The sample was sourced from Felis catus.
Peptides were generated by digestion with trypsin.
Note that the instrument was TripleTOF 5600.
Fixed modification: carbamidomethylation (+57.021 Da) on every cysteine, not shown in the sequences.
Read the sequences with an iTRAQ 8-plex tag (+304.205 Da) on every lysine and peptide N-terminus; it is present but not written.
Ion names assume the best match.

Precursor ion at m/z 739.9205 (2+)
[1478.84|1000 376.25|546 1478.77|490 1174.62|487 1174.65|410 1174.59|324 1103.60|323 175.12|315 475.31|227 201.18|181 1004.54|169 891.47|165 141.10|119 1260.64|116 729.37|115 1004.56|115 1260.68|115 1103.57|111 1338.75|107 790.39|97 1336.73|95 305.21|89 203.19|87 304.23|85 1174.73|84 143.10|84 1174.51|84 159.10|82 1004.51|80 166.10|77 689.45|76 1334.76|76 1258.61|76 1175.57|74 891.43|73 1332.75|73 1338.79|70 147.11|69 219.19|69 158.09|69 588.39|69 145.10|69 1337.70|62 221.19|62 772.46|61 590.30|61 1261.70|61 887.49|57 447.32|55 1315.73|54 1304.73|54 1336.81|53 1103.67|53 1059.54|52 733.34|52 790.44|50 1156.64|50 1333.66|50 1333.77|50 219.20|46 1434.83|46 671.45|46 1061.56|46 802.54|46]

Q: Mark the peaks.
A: 175.12 -> y1; 891.47 -> y8; 1004.54 -> y9; 1103.60 -> y10; 376.25 -> b1; 475.31 -> b2; 588.39 -> b3; 689.45 -> b4; 802.54 -> b5; 1304.73 -> b10; 158.09 -> y1-NH3; 671.45 -> b4-H2O; 447.32 -> a2; 1478.84 -> precursor; 305.21 -> whole tag

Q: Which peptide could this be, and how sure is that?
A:
- AVLTLSTQADR (fairly high, 90%)

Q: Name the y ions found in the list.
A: y1, y8, y9 and y10.

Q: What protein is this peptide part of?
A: SEC7 domain-containing protein (ARFGEF3, A0ABI7WZY0), residues 1157 to 1167.